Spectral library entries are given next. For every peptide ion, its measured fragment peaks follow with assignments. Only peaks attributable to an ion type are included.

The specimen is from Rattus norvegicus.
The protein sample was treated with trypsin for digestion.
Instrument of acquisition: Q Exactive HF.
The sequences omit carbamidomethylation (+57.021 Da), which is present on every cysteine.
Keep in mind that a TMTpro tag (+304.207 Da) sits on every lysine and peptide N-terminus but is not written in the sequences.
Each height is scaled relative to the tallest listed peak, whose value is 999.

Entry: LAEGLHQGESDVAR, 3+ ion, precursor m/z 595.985
110.0711	999	imm(H)
158.0923	35	y1-NH3+
175.1188	191	y1+
229.1293	39	y2-NH3+
246.1557	31	y2+
266.1246	81	HQ internal
305.2142	67	intact tag
345.2242	250	y3+
389.1306	15	GESD internal
390.3033	32	a1+
418.2981	102	b1+
422.2005	30	y8-H2O++
454.2692	17	b6-H2O++
460.2506	29	y4+
489.3353	93	b2+
547.2826	126	y5+
555.8131	26	b8++
576.2752	14	y11-NH3++
584.7887	24	y11++
589.9804	35	precursor-H2O+++
590.3841	13	a3+
618.3777	134	b3+
647.4031	14	a4+
675.3991	568	b4+
676.3263	64	y6+
684.8280	45	y13++
715.3373	16	y7-H2O+
716.3204	15	y7-NH3+
733.3469	714	y7+
760.4884	226	a5+
788.4830	613	b5+
843.3948	103	y8-H2O+
844.3786	241	y8-NH3+
861.4050	525	y8+
897.5443	19	a6+
925.5415	105	b6+
981.4400	21	y9-NH3+
998.4639	422	y9+
1053.6000	84	b7+
1111.5522	25	y10+
1151.5443	13	y11-NH3+
1168.5699	81	y11+
1239.6654	33	b9+
1279.5928	21	y12-H2O+
1297.6124	55	y12+
1368.6500	97	y13+
1423.7028	49	b11-H2O+
1441.7229	130	b11+
1785.9393	237	precursor+
Confidence: confident

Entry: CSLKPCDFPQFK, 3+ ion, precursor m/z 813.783
120.0807	46	imm(F)
226.1184	63	PQ internal
305.2142	245	intact tag
373.1174	55	PCD internal
373.1870	30	FPQ internal
437.2498	72	a1+
451.3196	371	y1+
465.2446	150	b1+
520.1861	45	PCDF internal
552.2761	112	b2+
598.3884	369	y2+
633.4250	41	SLK internal
637.3661	72	a3+
647.3500	30	b3-H2O+
665.3637	294	b3+
709.4200	65	y3-NH3+
726.4468	121	y3+
745.2966	37	PCDFPQ internal
805.4171	47	KPCD internal
806.4724	27	y4-NH3+
823.4993	956	y4+
970.5685	464	y5+
1069.6671	173	a4+
1085.5931	95	y6+
1097.6628	758	b4+
1245.6270	51	y7+
1324.6614	42	y8-H2O+
1342.6780	695	y8+
1354.7455	55	b6+
1469.7731	999	b7+
1588.8462	204	a8+
1616.8431	473	b8+
1713.8918	34	b9+
1774.9792	86	y9+
1813.9587	55	a10+
1841.9496	127	b10+
1975.1052	56	y11+
1989.0153	40	b11+
2439.3250	672	precursor+
Confidence: confident

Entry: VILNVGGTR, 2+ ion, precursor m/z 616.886
112.0869	16	imm(R-NH3)
158.0923	30	y1-NH3+
175.1189	91	y1+
259.1400	18	y2-NH3+
305.2145	47	intact tag
373.1830	37	y4-NH3+
376.2878	43	a1+
390.2095	25	y4+
404.2828	107	b1+
472.2518	16	y5-NH3+
489.2788	24	y5+
517.3668	86	b2+
586.2946	34	y6-NH3+
603.3207	33	y6+
630.4512	62	b3+
699.3788	15	y7-NH3+
716.4056	52	y7+
744.4956	117	b4+
829.4889	142	y8+
843.5623	39	b5+
900.5843	21	b6+
957.6053	16	b7+
1232.7645	999	precursor+
Confidence: confident

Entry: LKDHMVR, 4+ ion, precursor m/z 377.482
110.0712	999	imm(H)
112.0868	16	imm(R-NH3)
158.0923	31	y1-NH3+
175.1189	173	y1+
203.1213	40	MV-CO internal
225.0982	15	DH-CO internal
231.1161	18	MV internal
253.0928	18	DH internal
257.1607	35	y2-NH3+
269.1067	22	HM internal
274.1873	113	y2+
305.2144	187	intact tag
329.1605	15	y5++
368.2333	14	b4+++
388.2011	15	y3-NH3+
390.3036	16	a1+
405.2277	301	y3+
418.2983	50	b1+
525.2600	14	y4-NH3+
542.2866	99	y4+
548.3356	25	KD internal
657.3130	86	y5+
850.6005	58	b2+
965.6269	240	b3+
1089.6154	56	y6+
1506.9058	77	precursor+
Confidence: confident

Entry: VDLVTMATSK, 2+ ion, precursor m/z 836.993
305.2146	138	intact tag
376.2881	86	a1+
404.2831	232	b1+
451.3203	169	y1+
519.3102	264	b2+
538.3524	112	y2+
604.3997	27	a3+
632.3945	206	b3+
639.4004	144	y3+
703.4679	35	a4+
710.4365	143	y4+
731.4630	250	b4+
814.4990	58	b5-H2O+
832.5111	143	b5+
841.4781	109	y5+
924.5143	24	y6-H2O+
935.5574	19	a6+
942.5261	240	y6+
945.5409	62	b6-H2O+
963.5509	88	b6+
1034.5891	134	b7+
1041.5944	90	y7+
1117.6267	18	b8-H2O+
1135.6379	54	b8+
1154.6794	90	y8+
1204.6584	23	b9-H2O+
1222.6781	17	b9+
1269.7095	100	y9+
1672.9823	999	precursor+
Confidence: confident